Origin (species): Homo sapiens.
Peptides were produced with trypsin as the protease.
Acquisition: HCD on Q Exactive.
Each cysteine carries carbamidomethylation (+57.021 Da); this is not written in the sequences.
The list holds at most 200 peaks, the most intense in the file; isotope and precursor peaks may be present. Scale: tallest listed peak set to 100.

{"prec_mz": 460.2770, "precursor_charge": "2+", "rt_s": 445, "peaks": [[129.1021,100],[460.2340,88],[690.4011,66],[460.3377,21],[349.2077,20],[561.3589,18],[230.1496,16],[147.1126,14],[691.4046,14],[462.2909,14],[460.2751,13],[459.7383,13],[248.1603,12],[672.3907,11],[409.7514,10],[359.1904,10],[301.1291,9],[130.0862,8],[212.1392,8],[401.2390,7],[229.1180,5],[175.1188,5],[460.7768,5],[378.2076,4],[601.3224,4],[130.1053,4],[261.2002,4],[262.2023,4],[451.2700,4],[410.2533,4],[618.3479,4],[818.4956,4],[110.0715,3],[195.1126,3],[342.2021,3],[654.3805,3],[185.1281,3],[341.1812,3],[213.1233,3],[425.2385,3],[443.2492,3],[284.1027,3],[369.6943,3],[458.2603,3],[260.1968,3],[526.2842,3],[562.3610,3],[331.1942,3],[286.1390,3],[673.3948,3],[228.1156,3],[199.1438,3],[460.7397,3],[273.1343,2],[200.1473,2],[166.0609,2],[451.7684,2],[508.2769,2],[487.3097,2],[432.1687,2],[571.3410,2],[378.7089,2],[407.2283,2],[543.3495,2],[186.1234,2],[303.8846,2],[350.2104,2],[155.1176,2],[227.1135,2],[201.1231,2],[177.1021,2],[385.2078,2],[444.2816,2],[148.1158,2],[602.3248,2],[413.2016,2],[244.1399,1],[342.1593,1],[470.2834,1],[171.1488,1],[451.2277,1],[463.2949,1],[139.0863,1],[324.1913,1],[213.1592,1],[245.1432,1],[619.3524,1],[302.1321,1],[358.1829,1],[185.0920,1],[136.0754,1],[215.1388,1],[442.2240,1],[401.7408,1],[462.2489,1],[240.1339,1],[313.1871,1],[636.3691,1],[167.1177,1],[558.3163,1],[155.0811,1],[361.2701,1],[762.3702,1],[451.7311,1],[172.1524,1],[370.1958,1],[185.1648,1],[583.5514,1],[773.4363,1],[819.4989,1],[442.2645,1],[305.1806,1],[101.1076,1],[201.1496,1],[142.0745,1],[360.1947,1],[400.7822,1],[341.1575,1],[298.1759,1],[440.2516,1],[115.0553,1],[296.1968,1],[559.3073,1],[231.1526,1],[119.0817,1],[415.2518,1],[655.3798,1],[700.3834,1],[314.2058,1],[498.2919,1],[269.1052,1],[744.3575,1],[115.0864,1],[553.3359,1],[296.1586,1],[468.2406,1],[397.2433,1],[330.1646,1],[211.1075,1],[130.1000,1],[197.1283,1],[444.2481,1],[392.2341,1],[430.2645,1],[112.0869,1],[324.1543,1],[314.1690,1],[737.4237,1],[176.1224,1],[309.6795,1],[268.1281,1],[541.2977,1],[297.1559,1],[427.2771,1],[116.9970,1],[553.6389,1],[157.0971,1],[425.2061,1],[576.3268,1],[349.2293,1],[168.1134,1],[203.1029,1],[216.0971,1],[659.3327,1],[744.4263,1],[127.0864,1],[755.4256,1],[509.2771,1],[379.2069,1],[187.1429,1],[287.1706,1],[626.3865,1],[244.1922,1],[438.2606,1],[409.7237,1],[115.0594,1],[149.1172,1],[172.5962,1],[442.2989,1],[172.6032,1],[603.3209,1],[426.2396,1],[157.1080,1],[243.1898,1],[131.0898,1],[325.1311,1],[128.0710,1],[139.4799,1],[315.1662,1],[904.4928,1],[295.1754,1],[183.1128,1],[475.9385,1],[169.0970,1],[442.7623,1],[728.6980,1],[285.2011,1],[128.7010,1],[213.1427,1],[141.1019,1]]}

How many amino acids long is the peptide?
8 residues long.

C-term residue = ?
Lysine (K)

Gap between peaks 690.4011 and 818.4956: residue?
The match is lysine (K): gap 128.0945, residue mass 128.0950.

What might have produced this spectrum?
TKEVITTK [99%]

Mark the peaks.
- 101.1076: immonium K
- 129.1021: y1-H2O
- 130.0862: y1-NH3
- 130.1053: y1-H2O 13C
- 131.0898: y1-NH3 13C
- 147.1126: y1
- 148.1158: y1 13C
- 149.1172: y1 13C2
- 185.0920: int TT-H2O
- 185.1648: int VI-CO
- 187.1429: int IT-CO
- 197.1283: int IT-H2O
- 201.1231: int EV-CO
- 203.1029: int TT
- 211.1075: int EV-H2O
- 212.1392: b2-H2O
- 213.1233: b2-NH3
- 213.1427: b2-H2O 13C
- 213.1592: int VI
- 215.1388: int IT
- 229.1180: int EV
- 230.1496: b2
- 231.1526: b2 13C
- 248.1603: y2
- 296.1968: int VIT-H2O
- 314.2058: int VIT
- 324.1913: int EVI-H2O
- 331.1942: a3
- 341.1812: b3-H2O
- 342.2021: int EVI
- 349.2077: y3
- 350.2104: y3 13C
- 359.1904: b3
- 360.1947: b3 13C
- 401.2390: y7-NH3(2+)
- 401.7408: y7-NH3(2+) 13C
- 409.7514: y7(2+)
- 410.2533: y7(2+) 13C
- 415.2518: int VITT
- 430.2645: a4
- 440.2516: b4-H2O
- 443.2492: int EVIT
- 444.2481: int EVIT 13C
- 444.2816: y4-H2O
- 451.2700: prec-H2O(2+)
- 451.7684: prec-H2O(2+) 13C
- 458.2603: b4
- 460.2751: prec(2+)
- 460.7768: prec(2+) 13C
- 462.2909: y4
- 463.2949: y4 13C
- 543.3495: y5-H2O
- 553.3359: b5-H2O
- 561.3589: y5
- 562.3610: y5 13C
- 571.3410: b5
- 654.3805: b6-H2O
- 655.3798: b6-H2O 13C
- 672.3907: b6
- 673.3948: b6 13C
- 690.4011: y6
- 691.4046: y6 13C
- 755.4256: b7-H2O
- 773.4363: b7
- 818.4956: y7
- 819.4989: y7 13C

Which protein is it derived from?
Titin (TTN, Q8WZ42), residues 495 to 502.